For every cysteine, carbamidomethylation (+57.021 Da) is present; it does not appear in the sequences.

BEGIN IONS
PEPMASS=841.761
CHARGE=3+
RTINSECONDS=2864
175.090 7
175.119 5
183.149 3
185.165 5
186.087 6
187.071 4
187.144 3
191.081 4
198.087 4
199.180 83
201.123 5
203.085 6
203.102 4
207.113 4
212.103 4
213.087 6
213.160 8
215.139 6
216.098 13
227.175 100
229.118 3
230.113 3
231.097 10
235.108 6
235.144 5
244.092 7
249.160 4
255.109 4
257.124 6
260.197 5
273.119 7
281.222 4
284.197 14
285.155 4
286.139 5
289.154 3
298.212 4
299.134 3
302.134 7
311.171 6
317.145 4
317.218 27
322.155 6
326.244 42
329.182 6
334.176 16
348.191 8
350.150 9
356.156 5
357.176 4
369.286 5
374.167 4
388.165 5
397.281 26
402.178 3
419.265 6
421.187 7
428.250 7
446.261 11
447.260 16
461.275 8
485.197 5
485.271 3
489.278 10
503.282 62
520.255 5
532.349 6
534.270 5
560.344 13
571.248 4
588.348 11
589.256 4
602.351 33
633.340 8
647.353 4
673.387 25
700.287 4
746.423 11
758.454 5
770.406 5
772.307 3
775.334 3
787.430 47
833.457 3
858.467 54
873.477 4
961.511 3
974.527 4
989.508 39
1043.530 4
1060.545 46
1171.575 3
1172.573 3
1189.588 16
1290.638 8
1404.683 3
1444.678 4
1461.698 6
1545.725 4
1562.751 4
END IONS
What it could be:
1. IIVAYWSQTGNTEAMANAVGEGIK: high
Modifications: none
Formula: C111H175N29O36S
Calculated monoisotopic mass: 2522.2475 Da
Bond coverage: 21 of 23
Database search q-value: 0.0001
Fragment annotation:
ion	m/z
internal AM-CO	175.090
internal IV-CO	185.165
internal AN	186.087
internal GE	187.071
internal SQ-H2O	198.087
a2	199.180
internal AM	203.085
internal TE-CO	203.102
internal AY-CO	207.113
internal QT-H2O	212.103
internal TE-H2O	213.087
internal IV	213.160
internal SQ	216.098
b2	227.175
internal QT	230.113
internal TE	231.097
internal AY	235.108
internal GEG	244.092
internal TGN-H2O	255.109
internal ANA	257.124
y2	260.197
internal TGN	273.119
internal IVA	284.197
internal NAV	285.155
internal VGE	286.139
internal SQT-H2O	299.134
internal TEA	302.134
internal SQT	317.145
y3	317.218
internal YW-CO	322.155
b3	326.244
internal VAY	334.176
internal YW	350.150
internal AVGE	357.176
a4	369.286
internal SQTG	374.167
internal AMAN	388.165
b4	397.281
internal WSQ	402.178
internal AYW	421.187
y4-H2O	428.250
y4	446.261
internal IVAY	447.260
y5-H2O	485.271
y5	503.282
internal VAYW	520.255
a5	532.349
b5	560.344
y6	602.351
y7	673.387
b6	746.423
y8-NH3	770.406
y8	787.430
b7	833.457
y9	858.467
b8	961.511
y10	989.508
y11	1060.545
y12-H2O	1171.575
y12-H2O isotope	1172.573
y12	1189.588
y13	1290.638
y14	1404.683
y15-NH3	1444.678
y15	1461.698
y16-NH3	1545.725
y16	1562.751

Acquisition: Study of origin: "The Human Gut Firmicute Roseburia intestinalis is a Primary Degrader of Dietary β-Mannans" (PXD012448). Organism(s): Roseburia intestinalis L1-82. Conditions of this sample: strain: L1-82; genome: PRJNA30005; medium: YCFA with 0.5% glucose; time: mid-exponential phase. The digest was prepared with trypsin. Tandem mass spectra were obtained on Q Exactive by means of HCD fragmentation.